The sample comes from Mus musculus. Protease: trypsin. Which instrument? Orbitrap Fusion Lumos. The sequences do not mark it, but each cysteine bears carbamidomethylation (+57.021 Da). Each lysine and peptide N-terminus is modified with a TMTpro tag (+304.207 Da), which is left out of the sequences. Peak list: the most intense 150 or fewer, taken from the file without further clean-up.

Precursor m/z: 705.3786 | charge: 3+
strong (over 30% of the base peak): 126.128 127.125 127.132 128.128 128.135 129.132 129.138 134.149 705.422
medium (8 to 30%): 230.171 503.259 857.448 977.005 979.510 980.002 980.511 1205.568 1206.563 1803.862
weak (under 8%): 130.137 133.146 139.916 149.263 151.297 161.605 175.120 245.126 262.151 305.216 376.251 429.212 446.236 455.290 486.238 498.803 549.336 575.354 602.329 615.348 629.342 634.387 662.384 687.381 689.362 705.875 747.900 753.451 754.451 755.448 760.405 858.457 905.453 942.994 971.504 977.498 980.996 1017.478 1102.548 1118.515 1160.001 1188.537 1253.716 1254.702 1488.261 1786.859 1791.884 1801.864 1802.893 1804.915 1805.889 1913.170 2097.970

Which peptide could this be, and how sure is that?
* GKDSTCPASVGPSSR [0.99]

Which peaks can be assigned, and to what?
126.128 is reporter ion | 127.125 is reporter ion | 127.132 is reporter ion | 128.128 is reporter ion | 128.135 is reporter ion | 129.132 is reporter ion | 129.138 is reporter ion | 130.137 is reporter ion | 133.146 is reporter ion | 134.149 is reporter ion | 175.120 is y1 | 245.126 is y2-17 | 262.151 is y2 | 305.216 is cleaved tag | 429.212 is y4-17 | 446.236 is y4 | 455.290 is b3^2 | 486.238 is y5-17 | 498.803 is b4^2 | 503.259 is y5 | 549.336 is b5^2 | 602.329 is y6 | 629.342 is b6^2 | 689.362 is y7 | 747.900 is b9-18^2 | 760.405 is y8 | 857.448 is y9 | 858.457 is y9 M+1 | 1017.478 is y10 | 1118.515 is y11 | 1188.537 is y12-17 | 1205.568 is y12 | 1206.563 is y12 M+1

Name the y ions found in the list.
y1, y2, y4, y5, y6, y7, y8, y9, y10, y11 and y12.

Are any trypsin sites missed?
Uncut after K2; total 1.